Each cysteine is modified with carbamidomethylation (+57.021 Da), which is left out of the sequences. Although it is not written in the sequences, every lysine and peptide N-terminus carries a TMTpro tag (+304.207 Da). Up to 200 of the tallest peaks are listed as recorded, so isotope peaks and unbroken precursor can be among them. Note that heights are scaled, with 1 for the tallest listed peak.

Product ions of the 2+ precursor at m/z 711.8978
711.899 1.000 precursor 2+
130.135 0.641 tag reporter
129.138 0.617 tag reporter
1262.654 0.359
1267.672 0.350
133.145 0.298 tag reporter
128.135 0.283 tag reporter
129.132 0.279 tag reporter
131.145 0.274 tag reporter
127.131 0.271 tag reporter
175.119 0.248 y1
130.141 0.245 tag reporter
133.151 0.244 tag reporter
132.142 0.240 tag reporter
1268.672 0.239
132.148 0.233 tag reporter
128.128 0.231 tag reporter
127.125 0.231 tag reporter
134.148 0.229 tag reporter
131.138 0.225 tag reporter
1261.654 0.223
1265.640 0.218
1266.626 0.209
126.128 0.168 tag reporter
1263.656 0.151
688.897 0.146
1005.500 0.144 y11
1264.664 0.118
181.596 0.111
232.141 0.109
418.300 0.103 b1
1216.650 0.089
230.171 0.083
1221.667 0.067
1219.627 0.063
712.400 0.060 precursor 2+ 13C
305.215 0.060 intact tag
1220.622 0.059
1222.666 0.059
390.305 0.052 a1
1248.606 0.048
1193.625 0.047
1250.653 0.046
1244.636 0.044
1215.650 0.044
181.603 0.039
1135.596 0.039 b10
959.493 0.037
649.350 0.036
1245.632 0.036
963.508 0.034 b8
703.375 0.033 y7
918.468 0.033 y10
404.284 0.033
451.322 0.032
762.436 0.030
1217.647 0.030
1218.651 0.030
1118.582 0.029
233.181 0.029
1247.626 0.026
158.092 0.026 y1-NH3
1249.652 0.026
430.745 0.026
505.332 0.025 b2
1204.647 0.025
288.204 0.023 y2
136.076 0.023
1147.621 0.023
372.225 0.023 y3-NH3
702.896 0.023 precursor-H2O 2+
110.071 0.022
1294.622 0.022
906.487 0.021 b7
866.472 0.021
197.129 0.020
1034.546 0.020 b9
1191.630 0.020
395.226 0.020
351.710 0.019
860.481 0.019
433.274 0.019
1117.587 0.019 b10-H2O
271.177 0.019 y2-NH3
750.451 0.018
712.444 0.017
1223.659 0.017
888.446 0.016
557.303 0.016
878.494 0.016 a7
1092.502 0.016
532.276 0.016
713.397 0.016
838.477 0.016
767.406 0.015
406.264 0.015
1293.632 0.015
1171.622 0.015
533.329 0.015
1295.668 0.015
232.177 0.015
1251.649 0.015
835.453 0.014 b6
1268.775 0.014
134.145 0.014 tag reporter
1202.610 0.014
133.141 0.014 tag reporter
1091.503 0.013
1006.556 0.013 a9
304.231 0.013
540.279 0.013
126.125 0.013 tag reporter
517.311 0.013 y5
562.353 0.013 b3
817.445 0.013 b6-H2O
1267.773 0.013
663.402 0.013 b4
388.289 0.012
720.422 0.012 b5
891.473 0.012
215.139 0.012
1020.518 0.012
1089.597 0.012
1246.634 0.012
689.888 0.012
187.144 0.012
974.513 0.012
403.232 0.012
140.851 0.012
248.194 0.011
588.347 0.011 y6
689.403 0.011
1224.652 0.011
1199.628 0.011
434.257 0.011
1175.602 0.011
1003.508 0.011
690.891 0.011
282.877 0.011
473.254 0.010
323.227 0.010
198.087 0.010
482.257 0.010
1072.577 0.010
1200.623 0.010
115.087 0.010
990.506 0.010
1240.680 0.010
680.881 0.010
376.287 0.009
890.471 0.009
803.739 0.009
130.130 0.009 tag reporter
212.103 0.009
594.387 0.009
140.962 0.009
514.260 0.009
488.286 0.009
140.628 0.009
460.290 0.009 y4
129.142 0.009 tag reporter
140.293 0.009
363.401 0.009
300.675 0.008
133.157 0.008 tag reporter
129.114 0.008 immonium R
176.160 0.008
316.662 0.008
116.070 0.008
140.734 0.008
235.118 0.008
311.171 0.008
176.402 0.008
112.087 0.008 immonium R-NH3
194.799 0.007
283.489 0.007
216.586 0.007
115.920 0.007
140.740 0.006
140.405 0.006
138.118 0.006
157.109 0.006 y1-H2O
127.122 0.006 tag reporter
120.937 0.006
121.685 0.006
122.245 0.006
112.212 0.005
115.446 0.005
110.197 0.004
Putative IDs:
  LSGTGS(fo)AGATIR: probable, 90%
Mods: formylation on S6
Chemical formula: C53[13C]7H104N16[15N]2O21
Theoretical neutral mass: 1421.7799 Da
Precursor mass error: +0.8 ppm
Cleavages seen: 11 of 11
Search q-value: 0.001
Protein match: Phosphoglucomutase-1 (Pgm1, Q9D0F9)
Position in protein: 504-515
Species: Mus musculus
Residues whose order the peaks leave open: none

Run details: Sample organism: Mus musculus. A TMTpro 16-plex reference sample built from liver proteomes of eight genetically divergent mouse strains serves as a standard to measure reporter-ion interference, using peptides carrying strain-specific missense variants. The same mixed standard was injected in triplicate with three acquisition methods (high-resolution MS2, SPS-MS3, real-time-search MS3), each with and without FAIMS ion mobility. Conditions of this sample: material: liver; mixed channels: liver from 8 mouse strains (129S1/SvImJ, A/J, C57BL/6J, CAST/EiJ, NOD/ShiLtJ, NZO/HlLtJ, PWK/PhJ, WSB/EiJ). The protein sample was treated with trypsin for digestion. Acquired on Orbitrap Eclipse with HCD.